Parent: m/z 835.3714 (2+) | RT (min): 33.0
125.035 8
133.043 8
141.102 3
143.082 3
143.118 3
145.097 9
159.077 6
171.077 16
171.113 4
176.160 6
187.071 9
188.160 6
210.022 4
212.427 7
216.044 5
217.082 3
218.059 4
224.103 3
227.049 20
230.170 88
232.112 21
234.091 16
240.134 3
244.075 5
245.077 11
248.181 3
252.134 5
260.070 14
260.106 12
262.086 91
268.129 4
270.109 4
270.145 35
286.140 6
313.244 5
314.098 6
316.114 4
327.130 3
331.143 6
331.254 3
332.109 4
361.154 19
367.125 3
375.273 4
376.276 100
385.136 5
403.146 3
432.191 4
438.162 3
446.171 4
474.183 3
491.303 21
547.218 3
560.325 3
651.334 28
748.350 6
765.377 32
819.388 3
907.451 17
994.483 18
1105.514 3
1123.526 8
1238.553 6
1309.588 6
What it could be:
1. TC(cam)VADESAANC(cam)DK(tmt)	firm
Monoisotopic mass: 1668.7286 Da
Precursor mass error: -0.2 ppm
Share of listed intensity explained: 75%
From protein: Albumin (Alb, P07724)
Precursor neutral mass: 1668.728 Da
Labelled peaks: 376.276 y1; 262.086 b2; 230.170 cleaved tag; 765.377 y4; 651.334 y3; 232.112 internal C(cam)V-CO; 491.303 y2; 361.154 b3; 994.483 y7; 907.451 y6; 234.091 a2; 260.106 internal C(cam)V; 245.077 internal DE; 187.071 internal AD; 133.043 immonium C(cam); 1123.526 y8; 286.140 internal VAD; 1238.553 y9; 1309.588 y10; 331.143 internal C(cam)VA; 748.350 y4-NH3; 159.077 internal SA; 314.098 internal DES-H2O; 244.075 b2-H2O; 171.113 internal VA; 432.191 b4; 316.114 internal ADE; 446.171 internal C(cam)VAD; 332.109 internal DES; 217.082 internal ES; 143.118 internal VA-CO; 1105.514 y8-H2O; 819.388 y5-NH3; 143.082 internal AA; 403.146 internal ADES; 547.218 b5

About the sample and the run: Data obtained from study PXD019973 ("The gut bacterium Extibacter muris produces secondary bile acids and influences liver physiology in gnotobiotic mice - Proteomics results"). The origin of the sample is Mus musculus. Mice were colonized from birth with the minimal microbiota Oligo-MM with or without Extibacter muris and fed a low-fat or high-fat diet for eight weeks. Liver proteomes were measured by TMT-labelled untargeted proteomics to assess the effect of E. muris colonization. Sample conditions: material: liver. Digest: trypsin. Tandem mass spectra were obtained on Q Exactive HF.